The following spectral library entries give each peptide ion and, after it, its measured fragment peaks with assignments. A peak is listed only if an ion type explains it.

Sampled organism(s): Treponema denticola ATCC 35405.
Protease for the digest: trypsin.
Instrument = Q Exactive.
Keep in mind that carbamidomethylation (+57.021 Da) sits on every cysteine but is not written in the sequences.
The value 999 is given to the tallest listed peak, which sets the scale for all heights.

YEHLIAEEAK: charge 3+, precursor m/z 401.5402
129.102 809 y1-H2O
130.086 427 y1-NH3
136.076 999 imm. Y
147.113 511 y1
200.139 89 y2-H2O
201.123 118 y2-NH3
218.150 460 y2
265.117 32 a2
312.119 42 internal AEE-H2O
314.172 22 internal IAE
329.182 236 y3-H2O
330.130 159 internal AEE
347.193 105 y3
362.182 89 internal EHL-H2O
380.193 164 internal EHL
412.160 152 b3-H2O
430.172 599 b3
458.225 109 y4-H2O
476.234 109 y4
515.262 80 a4
543.258 134 b4
547.273 246 y5
656.342 42 b5
660.358 87 y6
773.438 59 y7
Posterior probability: 99%

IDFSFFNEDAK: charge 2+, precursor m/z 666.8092
120.081 999 imm. F
129.102 212 y1-H2O
130.086 89 y1-NH3
147.113 128 y1
200.139 26 y2-H2O
201.123 185 a2
218.150 118 y2
229.118 187 b2
315.168 17 y3-H2O
332.123 64 internal DFS-H2O
333.177 82 y3
350.135 38 internal DFS
359.119 49 internal NED
364.164 47 internal FSF-H2O
382.179 21 internal FSF
391.162 21 internal FNE
409.184 15 internal FFN
430.158 19 internal NEDA
444.209 39 y4-H2O
462.220 73 y4
506.187 42 internal FNED
559.234 29 y5-NH3
576.261 82 y5
723.330 105 y6
870.399 66 y7
957.424 61 y8
Posterior probability: 99%

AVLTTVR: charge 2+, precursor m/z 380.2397
143.118 999 a2
158.092 73 y1-NH3
171.113 252 b2
173.129 75 internal TV-CO
175.119 285 y1
185.092 40 internal TT-H2O
187.144 45 internal LT-CO
197.128 30 internal LT-H2O
201.123 63 internal TV
203.103 21 internal TT
215.139 45 internal LT
257.161 113 y2-NH3
274.188 50 y2
358.208 59 y3-NH3
375.235 159 y3
458.273 25 y4-H2O
459.258 38 y4-NH3
476.283 450 y4
571.355 106 y5-H2O
589.367 755 y5
688.440 22 y6
Posterior probability: 99%

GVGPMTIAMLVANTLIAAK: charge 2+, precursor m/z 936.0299
129.102 545 a2
130.086 192 y1-NH3
147.113 389 y1
157.097 136 b2
218.150 419 y2
254.150 148 internal VGP
269.124 177 internal ANT-H2O
286.121 417 internal GPM
286.175 142 internal TIA
287.135 225 internal ANT
289.187 900 y3
293.160 121 b4-H2O
311.171 270 b4
312.137 832 internal PMT-H2O
316.169 340 internal IAM
330.148 513 internal PMT
386.203 123 internal VANT
387.167 381 internal GPMT
400.218 257 internal ANTL
402.271 723 y4
414.219 223 a5
415.238 343 internal AMLV
417.215 120 internal MTIA
424.202 122 b5-H2O
442.212 145 b5
442.262 119 y9-NH3(2+)
443.230 129 internal PMTI
515.266 136 a6
515.355 355 y5
525.246 474 b6-H2O
543.257 147 b6
616.403 288 y6
638.332 307 b7-H2O
709.369 147 b8-H2O
730.447 366 y7
801.483 739 y8
840.406 123 b9-H2O
900.550 652 y9
953.498 118 b10-H2O
1013.635 557 y10
1144.674 579 y11
1215.712 999 y12
1328.795 318 y13
1429.842 203 y14
Posterior probability: 98%